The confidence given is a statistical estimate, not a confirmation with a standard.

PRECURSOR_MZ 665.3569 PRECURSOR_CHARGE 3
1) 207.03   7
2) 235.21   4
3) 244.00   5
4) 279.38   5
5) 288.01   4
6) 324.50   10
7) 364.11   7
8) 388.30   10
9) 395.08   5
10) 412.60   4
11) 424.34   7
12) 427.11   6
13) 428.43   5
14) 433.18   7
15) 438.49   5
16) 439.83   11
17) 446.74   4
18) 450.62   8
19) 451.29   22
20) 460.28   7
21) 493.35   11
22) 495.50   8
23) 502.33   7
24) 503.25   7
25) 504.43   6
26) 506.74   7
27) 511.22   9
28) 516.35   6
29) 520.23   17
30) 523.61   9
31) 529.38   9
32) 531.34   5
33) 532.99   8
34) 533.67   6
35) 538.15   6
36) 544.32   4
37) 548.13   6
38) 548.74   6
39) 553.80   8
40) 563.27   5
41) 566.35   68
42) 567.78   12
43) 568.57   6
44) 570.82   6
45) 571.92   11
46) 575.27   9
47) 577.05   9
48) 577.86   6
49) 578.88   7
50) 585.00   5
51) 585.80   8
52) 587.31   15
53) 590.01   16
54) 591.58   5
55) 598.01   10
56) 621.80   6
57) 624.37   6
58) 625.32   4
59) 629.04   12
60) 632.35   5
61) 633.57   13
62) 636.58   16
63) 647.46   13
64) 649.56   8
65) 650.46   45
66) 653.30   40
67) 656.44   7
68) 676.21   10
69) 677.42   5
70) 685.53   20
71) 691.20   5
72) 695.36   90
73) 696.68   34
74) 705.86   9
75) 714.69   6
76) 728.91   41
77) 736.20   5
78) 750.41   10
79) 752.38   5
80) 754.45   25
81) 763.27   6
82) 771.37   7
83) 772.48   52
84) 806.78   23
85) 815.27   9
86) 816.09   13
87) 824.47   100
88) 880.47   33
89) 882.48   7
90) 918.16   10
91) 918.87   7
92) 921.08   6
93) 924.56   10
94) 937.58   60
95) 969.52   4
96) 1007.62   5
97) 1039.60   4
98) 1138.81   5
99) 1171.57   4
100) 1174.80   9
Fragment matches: 451.29 y1 +K[TMTpro]; 566.35 y2 +D; 695.36 y3 +E; 824.47 y4 +E; 937.58 y5 +L; 685.53 y6 2+ +K[TMTpro]; 728.91 y7 2+ +S; 816.09 y9 2+ +SS; 880.47 y10 2+ +E; 235.21 b2 +YA; 364.11 b3 +E; 538.15 b5 +SS; 529.38 b7 2+ +SK[TMTpro]; 585.80 b8 2+ +L; 650.46 b9 2+ +E; 520.23 b5-H2O; 1039.60 b7-H2O; 577.05 b8-H2O 2+; 705.86 b10-H2O 2+; 772.48 y8 2+ or b11 2+
First choice: YAESSSK[TMTpro]LEEDK[TMTpro] (confidence 99%)
PTMs: a TMTpro tag on K7 and a TMTpro tag on K12; Formula: C74[13C]14H142N16[15N]4O31; Calculated monoisotopic mass: 1993.0501 Da; Precursor error: -0.6 ppm; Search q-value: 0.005; From protein: Ankycorbin (RAI14, Q9P0K7); Residues: 869-880; Observed mass: 1993.049 Da

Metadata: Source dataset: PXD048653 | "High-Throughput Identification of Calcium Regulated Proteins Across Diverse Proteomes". The material is from Homo sapiens. Proteome integral solubility alteration (PISA) thermal stability assays were used to find proteins whose thermostability changes with calcium, across human cell lysate, yeast lysate and mouse mitochondria. In these runs, HEK293T lysates treated with EGTA, calcium, magnesium or calcium plus magnesium were heated over a 42-62 °C gradient, and the soluble fractions were TMTpro-multiplexed and fractionated. Recorded for this sample: strain: HEK293T; material: cell lysate, soluble fraction after heating; treatment: thermal gradient 42-62 °C (PISA); fraction: 3. Proteins were proteolysed with trypsin. Data were collected with CID fragmentation on Orbitrap Eclipse. Fragment tolerance: 0.5 m/z.